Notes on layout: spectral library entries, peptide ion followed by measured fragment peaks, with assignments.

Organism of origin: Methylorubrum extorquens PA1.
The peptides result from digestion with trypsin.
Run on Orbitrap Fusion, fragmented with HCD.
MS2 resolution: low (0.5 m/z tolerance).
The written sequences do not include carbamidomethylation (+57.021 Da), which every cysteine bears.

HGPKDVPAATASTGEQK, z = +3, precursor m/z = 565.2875
129.2 48 y1-H2O+
141.2 35
145.2 18
169.2 29
240.2 27
244.1 65
272.1 52
275.2 31 y2+
294.3 19
303.8 21
316.6 43
317.4 18
325.6 18
339.3 19
352.2 46
366.3 22 b7++
367.2 18
387.8 24
401.6 35 b8++
409.0 27
415.3 40
416.2 21
418.4 19
433.9 62
437.6 39 b9++
438.4 21
474.1 22
475.8 20
478.3 49
479.2 19
487.8 22 b10++
489.4 34
490.3 20
494.0 18
497.2 18
499.1 21
504.2 18
523.5 36 b11++
531.0 48 y11++
535.2 40 b5+
547.3 18
559.6 85 precursor-H2O+++
562.3 30 y5+
606.4 27
611.5 19
624.5 18
634.5 62
635.4 24
649.3 100 y6+
650.4 35 y6+ 13C
660.6 27
705.7 42
720.3 37 y7+
721.2 29
726.8 44
727.5 26
779.1 30 y16++
821.4 59 y8+
829.4 28
857.8 18
873.4 26 b9+
892.5 62 y9+
893.5 27 y9+ 13C
975.5 21
Conf.: 99%

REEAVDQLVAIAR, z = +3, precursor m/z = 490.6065
120.2 21
129.2 18 a1+
133.2 12
136.1 10
143.2 10
158.0 8
159.0 8
175.1 37 y1+
215.1 9
226.1 10
229.2 14 y2-NH3+
244.2 16
246.2 8 y2+
247.1 7
274.1 22
320.1 13
331.4 9
341.2 10 y3-H2O+
350.6 9 b6++
359.1 25 y3+
360.5 13
361.3 12
398.7 7
415.2 12 b3+
430.3 94 y4+
431.2 15 y4+ 13C
444.2 8
446.1 12
458.9 9
471.5 14 b8++
474.4 13
482.0 16
485.0 9
486.3 51 b4+
513.3 10
529.3 100 y5+
530.3 20 y5+ 13C
548.3 16
549.2 16
557.3 10 a5+
567.4 10
585.3 39 b5+
586.2 9 b5+ 13C
589.0 8
601.1 8
603.4 25
606.2 20
642.5 24 y6+
643.4 10 y6+ 13C
667.5 12
695.5 19
696.5 10
697.5 8
700.4 53 b6+
732.4 8
738.4 10
827.2 12
828.4 60 b7+
829.4 13 b7+ 13C
865.6 11
867.4 7 y8-H2O+
868.6 8 y8-NH3+
941.5 14 b8+
942.5 10 b8+ 13C
Conf.: 99%

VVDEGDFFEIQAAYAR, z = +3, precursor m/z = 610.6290
120.2 42 immonium F
129.1 14
136.1 11 immonium Y
157.2 8
158.2 8
159.1 10
171.2 26 a2+
175.1 8 y1+
186.0 8
199.2 22 b2+
221.1 12
225.1 9
229.1 11 y2-NH3+
242.1 14
246.1 17 y2+
302.0 10
315.2 10
331.2 22
355.0 17
356.1 12
374.1 9
389.3 9
392.1 8 y3-NH3+
397.2 13
400.9 10
409.2 30 y3+
410.3 11 y3+ 13C
417.0 10
439.4 8
468.3 10
470.2 10
480.3 37 y4+
481.4 12 y4+ 13C
488.3 13
495.2 9
516.2 8
532.6 9
543.4 12
551.3 100 y5+
552.2 21 y5+ 13C
570.6 8
605.3 14
614.3 8
615.3 13 b6+
632.6 11
661.3 11
662.4 18
663.3 9
679.4 92 y6+
680.5 18 y6+ 13C
692.6 11
708.4 15
715.3 9
716.5 11
762.4 12 b7+
763.5 9
786.6 9
792.4 30 y7+
793.5 8 y7+ 13C
805.6 12
921.6 28 y8+
1038.5 14 b9+
1040.3 8
1068.4 8
Conf.: 99%